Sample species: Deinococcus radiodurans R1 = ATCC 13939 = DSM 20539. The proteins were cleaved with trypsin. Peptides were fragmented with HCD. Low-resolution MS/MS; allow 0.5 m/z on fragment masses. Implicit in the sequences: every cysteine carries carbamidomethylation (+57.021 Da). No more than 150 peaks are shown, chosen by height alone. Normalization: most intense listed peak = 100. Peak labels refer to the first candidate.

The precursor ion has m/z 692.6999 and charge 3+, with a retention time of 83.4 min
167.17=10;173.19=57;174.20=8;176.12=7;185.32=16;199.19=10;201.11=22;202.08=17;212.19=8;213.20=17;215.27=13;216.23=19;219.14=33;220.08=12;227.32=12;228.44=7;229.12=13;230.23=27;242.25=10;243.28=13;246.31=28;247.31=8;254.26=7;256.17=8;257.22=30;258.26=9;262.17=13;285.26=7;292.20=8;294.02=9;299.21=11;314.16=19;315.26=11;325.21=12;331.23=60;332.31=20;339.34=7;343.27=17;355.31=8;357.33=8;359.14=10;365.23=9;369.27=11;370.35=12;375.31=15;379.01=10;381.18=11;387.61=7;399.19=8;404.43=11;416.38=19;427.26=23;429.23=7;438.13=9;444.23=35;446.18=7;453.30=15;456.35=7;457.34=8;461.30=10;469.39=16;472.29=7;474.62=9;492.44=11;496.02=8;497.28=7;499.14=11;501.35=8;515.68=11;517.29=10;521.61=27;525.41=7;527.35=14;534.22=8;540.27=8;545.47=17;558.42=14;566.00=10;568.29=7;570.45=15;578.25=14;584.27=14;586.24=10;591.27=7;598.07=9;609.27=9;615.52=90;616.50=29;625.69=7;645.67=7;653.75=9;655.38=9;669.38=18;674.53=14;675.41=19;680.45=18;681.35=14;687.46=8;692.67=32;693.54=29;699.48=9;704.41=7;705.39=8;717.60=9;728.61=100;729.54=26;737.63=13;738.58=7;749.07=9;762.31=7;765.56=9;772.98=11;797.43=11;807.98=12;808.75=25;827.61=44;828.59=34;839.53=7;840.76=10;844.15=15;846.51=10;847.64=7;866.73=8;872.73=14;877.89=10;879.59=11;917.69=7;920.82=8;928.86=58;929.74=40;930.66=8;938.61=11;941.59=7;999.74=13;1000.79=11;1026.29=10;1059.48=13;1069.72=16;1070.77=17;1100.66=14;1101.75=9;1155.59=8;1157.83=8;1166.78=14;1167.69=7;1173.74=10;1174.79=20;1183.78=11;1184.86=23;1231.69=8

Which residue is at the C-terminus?
K (lysine).

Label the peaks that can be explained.
b2-17 at 199.19; b2 at 216.23; y2 at 246.31; b3-17 at 314.16; b3 at 331.23; b4-17 at 427.26; b4 at 444.23; b5-18 at 527.35; b5 at 545.47; y5 at 558.42; y6 at 615.52; y6 M+1 at 616.50; y14^2+ at 680.45; y7 at 728.61; y7 M+1 at 729.54; y8 at 827.61; y9 at 928.86; y9 M+1 at 929.74; y10 at 999.74; b13-18 at 1231.69

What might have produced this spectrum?
TNDITGDGTTTATVLGQAIVK
Estimated probability: 0.99